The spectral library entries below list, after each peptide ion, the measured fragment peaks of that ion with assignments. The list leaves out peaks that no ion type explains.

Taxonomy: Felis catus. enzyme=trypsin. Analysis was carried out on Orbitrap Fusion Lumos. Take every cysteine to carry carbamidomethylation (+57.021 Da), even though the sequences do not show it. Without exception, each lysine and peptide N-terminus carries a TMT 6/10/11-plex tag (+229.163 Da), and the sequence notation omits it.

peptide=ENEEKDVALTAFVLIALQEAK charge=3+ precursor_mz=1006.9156
230.170   12 "cleaved tag"
376.275   18 "y1"
447.313   16 "y2"
576.356   12 "y3"
602.316   45 "b6^2"
687.370   31 "b8^2"
704.413   12 "y4"
743.916   22 "b9^2"
785.431   20 "b10-H2O^2"
794.432   40 "b10^2"
817.497   28 "y5"
820.948   46 "b11-H2O^2"
829.953   54 "b11^2"
888.536   32 "y6"
903.487   100 "b12^2"
953.021   77 "b13^2"
1009.564   33 "b14^2"
Certainty: 99%

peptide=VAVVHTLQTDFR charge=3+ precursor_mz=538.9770
101.071   15 "Imm-Q"
110.071   93 "Imm-H"
120.081   29 "Imm-F"
175.119   35 "y1"
230.170   69 "cleaved tag"
322.187   100 "y2"
368.240   30 "b5^2"
400.275   19 "b2"
409.758   25 "b6-H2O^2"
418.764   24 "b6^2"
471.350   13 "a3"
499.345   62 "b3"
532.975   25 "parent-H2O^3"
598.413   87 "b4"
638.367   41 "b10-H2O^2"
647.374   24 "b10^2"
666.320   29 "y5"
779.404   36 "y6"
880.452   52 "y7"
Certainty: 99%

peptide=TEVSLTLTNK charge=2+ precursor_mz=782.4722
230.170   100 "cleaved tag"
331.218   29 "b1"
376.277   35 "y1"
460.261   66 "b2"
490.320   19 "y2"
559.331   36 "b3"
591.368   33 "y3"
646.365   23 "b4"
704.457   21 "y4"
759.445   17 "b5"
773.470   28 "parent-H2O^2"
805.501   31 "y5"
842.482   14 "b6-H2O"
860.496   40 "b6"
918.584   21 "y6"
955.576   15 "b7-H2O"
1005.619   42 "y7"
1074.627   17 "b8"
1233.728   16 "y9"
Certainty: 99%

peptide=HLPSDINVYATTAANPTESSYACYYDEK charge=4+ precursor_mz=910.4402
133.043   6 "Imm-C(cam)"
136.076   40 "Imm-Y"
181.097   6 "internal PT-H2O"
199.108   6 "internal PT"
214.118   4 "internal NV"
230.170   16 "cleaved tag"
263.140   4 "internal VY"
310.140   7 "internal PTE-H2O"
328.150   8 "internal PTE"
367.229   10 "b1"
376.276   18 "y1"
390.216   31 "b5^2"
446.759   18 "b6^2"
480.313   31 "b2"
487.311   6 "y2-H2O"
494.775   5 "b7-H2O^2"
503.780   100 "b7^2"
505.318   36 "y2"
544.313   5 "b8-H2O^2"
553.314   53 "b8^2"
620.345   48 "y3"
634.845   15 "b9^2"
670.364   19 "b10^2"
711.884   7 "b11-H2O^2"
762.407   10 "b12-H2O^2"
779.426   21 "b5"
783.408   50 "y4"
797.930   7 "b13-H2O^2"
892.505   6 "b6"
946.473   23 "y5"
1006.551   21 "b7"
1105.618   17 "b8"
1106.499   22 "y6"
1177.537   22 "y7"
1268.681   11 "b9"
1514.653   6 "y10"
Certainty: 99%

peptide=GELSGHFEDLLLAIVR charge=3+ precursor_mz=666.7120
110.071   54 "Imm-H"
120.080   13 "Imm-F"
175.118   13 "y1"
230.170   4 "cleaved tag"
249.123   3 "internal FE-CO"
257.139   2 "internal HF-CO"
257.160   4 "y2-NH3"
274.187   3 "y2"
277.118   3 "internal FE"
285.134   3 "internal HF"
298.212   4 "internal LLA"
342.201   2 "internal DLL"
370.244   2 "y3-NH3"
387.270   5 "y3"
388.239   2 "a2"
392.144   6 "internal FED"
405.718   49 "b6^2"
411.296   3 "internal LLLA"
416.233   9 "b2"
458.308   14 "y4"
479.252   15 "b7^2"
501.323   4 "a3"
529.203   2 "internal HFED"
529.317   10 "b3"
543.774   15 "b8^2"
571.392   26 "y5"
588.354   2 "a4"
592.281   6 "b9-H2O^2"
601.287   78 "b9^2"
616.349   21 "b4"
645.376   7 "a5"
648.825   2 "b10-H2O^2"
655.361   9 "b5-H2O"
657.829   24 "b10^2"
660.708   3 "parent-H2O^3"
663.382   3 "y11^2"
673.370   100 "b5"
684.475   29 "y6"
705.366   2 "b11-H2O^2"
714.371   8 "b11^2"
770.913   3 "b12^2"
782.434   10 "a6"
797.559   29 "y7"
810.430   17 "b6"
912.585   35 "y8"
1023.618   7 "y9-H2O"
1041.628   50 "y9"
1188.696   46 "y10"
Certainty: 99%

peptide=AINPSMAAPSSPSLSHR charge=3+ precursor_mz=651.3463
104.052   13 "Imm-M"
110.071   15 "Imm-H"
175.118   8 "y1"
230.170   23 "cleaved tag"
301.209   6 "b1"
414.291   11 "b2"
484.251   12 "y9^2"
528.334   42 "b3"
599.324   8 "y5"
694.408   41 "b5-H2O"
696.377   24 "y6"
712.419   28 "b5"
843.460   10 "b6"
870.440   15 "y8"
914.501   9 "b7"
967.495   100 "y9"
985.533   12 "b8"
1038.525   7 "y10"
1109.568   10 "y11"
Certainty: 99%